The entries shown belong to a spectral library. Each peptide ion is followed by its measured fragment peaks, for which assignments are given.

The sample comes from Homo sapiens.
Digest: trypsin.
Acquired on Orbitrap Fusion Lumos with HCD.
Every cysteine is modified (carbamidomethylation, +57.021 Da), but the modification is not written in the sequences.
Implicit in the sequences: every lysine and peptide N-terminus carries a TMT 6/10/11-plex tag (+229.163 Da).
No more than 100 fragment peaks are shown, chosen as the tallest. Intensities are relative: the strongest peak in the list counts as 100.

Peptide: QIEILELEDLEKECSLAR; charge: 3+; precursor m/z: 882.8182
110.071 8
110.580 4
120.080 7
141.445 4
173.150 5
175.118 24 y1
178.328 100
185.725 5
230.170 53 cleaved tag
243.133 18
310.703 5
330.234 16 a1
347.920 5
356.217 10 int IEI
358.228 45 b1
373.050 5
376.282 6
443.318 9 a2
471.313 14 b2
472.310 6
547.310 9
547.798 6
565.047 6
577.314 7
600.356 45 b3
606.306 10 y5
611.830 9
667.867 21 y9²⁺
668.369 31 y9²⁺ iso1
713.439 38 b4
725.396 6
725.888 9
826.518 16 b5
846.948 7
847.439 10
877.488 7
877.816 14
955.561 28 b6
957.558 11
968.012 7
1021.576 8
1024.541 10
1025.053 17
1089.570 15
1093.627 6
1145.608 17
1179.606 9
1202.146 7
1210.153 9
1237.643 14
1238.160 11
1245.665 11
1246.162 31
1313.724 9
How sure: 0.99

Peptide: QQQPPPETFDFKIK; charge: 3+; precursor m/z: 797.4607
110.071 13
120.080 13 immonium F
121.532 5
136.075 13
137.315 6
171.367 7
173.149 11
175.118 10
177.256 8
178.314 14
178.334 67
204.065 8
230.170 100 cleaved tag
307.674 10
343.253 9
358.228 30 b1
376.274 31 y1
416.251 26
473.236 13
486.286 42 b2
489.359 10 y2
497.346 45 y4²⁺
497.839 9
503.316 9
515.315 15
586.352 25 a3
602.340 21
614.346 84 b3
616.365 11
715.387 9
772.437 17
784.347 11
791.798 15
791.971 26 y9²⁺
792.952 14
840.490 48 y10²⁺
888.528 11
889.017 67 y11²⁺
993.695 16
1005.543 12
1010.572 24
1109.611 16
1117.126 18
1182.036 11
1582.896 14
1679.973 10 y10
How sure: 0.99

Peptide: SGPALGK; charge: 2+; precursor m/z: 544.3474
110.071 10
120.081 3
136.076 9
136.206 2
137.551 3
154.098 5
155.082 3
156.123 3
157.133 3
167.120 3
169.133 9
173.149 10
175.119 16
175.156 6
178.327 26
186.154 5
188.159 6
199.180 4
230.076 3
230.170 97 cleaved tag
248.181 6
256.130 4
259.143 3
280.165 4
287.195 4
289.207 8 a1
303.225 4
317.202 21 b1
320.340 3
330.231 3
331.218 6
358.229 8
374.225 16 b2
376.277 32 y1
415.289 3 y2-H2O
417.265 4
433.298 26 y2
445.261 29
461.310 4
473.326 7
487.313 4
487.822 8
488.298 3
499.340 3
500.348 3
510.992 4
511.331 4
511.836 19
514.323 9 a4
516.336 14
529.345 5
530.352 32
535.343 13 p-H2O²⁺
535.837 6 p-NH3²⁺
538.320 3
541.861 3
542.314 15 b4
546.382 8 y3
558.346 11
559.367 3
560.354 5
561.362 6
568.374 9
572.381 4
573.349 3
615.363 6
617.408 4
618.902 22
627.407 7 a5
643.417 3
655.397 14 b5
668.438 6
673.418 3
703.399 5
712.420 5 b6
714.473 17 y5
716.963 12
729.448 3
730.445 12
737.987 11
738.449 4
739.490 6
757.475 9
771.496 23 y6
800.428 4
840.510 4
858.528 28
913.539 4
915.556 9
929.561 9
930.564 45
931.564 69
932.573 100
1004.909 3
How sure: 0.95

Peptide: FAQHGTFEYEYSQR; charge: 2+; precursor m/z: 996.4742
110.071 5 immonium H
110.772 6
116.379 5
175.118 20 y1
175.155 8
178.331 100
230.169 53 cleaved tag
273.837 8
276.986 8
303.178 10 y2
349.243 13 a1
377.239 35 b1
420.281 15 a2
436.228 9
448.274 32 b2
473.303 8
548.338 14 a3
553.273 26 y4
574.294 10 b8²⁺
574.787 11
576.334 60 b3
618.949 8
713.399 21 b4
720.342 12 b10²⁺
729.955 8
818.217 8
845.374 14 y6
987.977 14 p-NH3²⁺
1279.556 28 y10
1280.556 33 y10 iso1
1332.656 10
1416.618 13 y11
1417.616 31
1545.662 9
How sure: 0.99